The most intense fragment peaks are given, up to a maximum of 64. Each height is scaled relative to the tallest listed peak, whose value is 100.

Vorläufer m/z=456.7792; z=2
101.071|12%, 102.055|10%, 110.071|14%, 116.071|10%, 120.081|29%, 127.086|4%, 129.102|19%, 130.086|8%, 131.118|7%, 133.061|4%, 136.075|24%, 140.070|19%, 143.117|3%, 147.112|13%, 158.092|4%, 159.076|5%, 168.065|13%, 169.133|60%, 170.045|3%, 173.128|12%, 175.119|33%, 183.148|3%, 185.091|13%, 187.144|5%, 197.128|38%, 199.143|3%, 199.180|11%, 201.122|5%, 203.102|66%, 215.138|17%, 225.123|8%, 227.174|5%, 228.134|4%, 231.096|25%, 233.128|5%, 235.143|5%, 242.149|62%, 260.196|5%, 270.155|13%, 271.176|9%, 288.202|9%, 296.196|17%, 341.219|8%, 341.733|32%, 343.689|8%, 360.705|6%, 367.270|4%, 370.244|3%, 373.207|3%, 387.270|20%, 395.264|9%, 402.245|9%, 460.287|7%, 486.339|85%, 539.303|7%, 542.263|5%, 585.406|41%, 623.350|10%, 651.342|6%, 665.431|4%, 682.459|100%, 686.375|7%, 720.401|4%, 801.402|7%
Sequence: TEPVVVIR
Confidence: 0.99
Molecular formula: C41H73N11O12 | Precursor mass error: -0.2 ppm | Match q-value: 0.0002 | Protein match: Eukaryotic translation initiation factor 2 subunit 1 (eIF2alpha, P41374) | Protein's organism: Drosophila melanogaster | Stretches of unproven order: T1-E2
Annotation:
101.071|12% [?], 102.055|10% [imm(E)], 110.071|14% [?], 116.071|10% [?], 120.081|29% [?], 127.086|4% [?], 129.102|19% [?], 130.086|8% [?], 131.118|7% [?], 133.061|4% [?], 136.075|24% [?], 140.070|19% [?], 143.117|3% [?], 147.112|13% [?], 158.092|4% [y1-NH3], 159.076|5% [?], 168.065|13% [?], 169.133|60% [internal PV-CO], 170.045|3% [?], 173.128|12% [?], 175.119|33% [y1], 183.148|3% [?], 185.091|13% [?], 187.144|5% [?], 197.128|38% [internal PV], 199.143|3% [internal VV], 199.180|11% [?], 201.122|5% [?], 203.102|66% [a2], 215.138|17% [?], 225.123|8% [?], 227.174|5% [?], 228.134|4% [?], 231.096|25% [b2], 233.128|5% [?], 235.143|5% [?], 242.149|62% [?], 260.196|5% [?], 270.155|13% [?], 271.176|9% [y2-NH3], 288.202|9% [y2], 296.196|17% [internal PVV], 341.219|8% [?], 341.733|32% [y6++], 343.689|8% [?], 360.705|6% [?], 367.270|4% [?], 370.244|3% [y3-NH3], 373.207|3% [?], 387.270|20% [y3], 395.264|9% [internal PVVV], 402.245|9% [?], 460.287|7% [?], 486.339|85% [y4], 539.303|7% [?], 542.263|5% [?], 585.406|41% [y5], 623.350|10% [?], 651.342|6% [?], 665.431|4% [y6-NH3], 682.459|100% [y6], 686.375|7% [?], 720.401|4% [?], 801.402|7% [?]

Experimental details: Sample: Drosophila melanogaster. Protein cleavage by trypsin. Spectra from Q Exactive, fragmentation method HCD.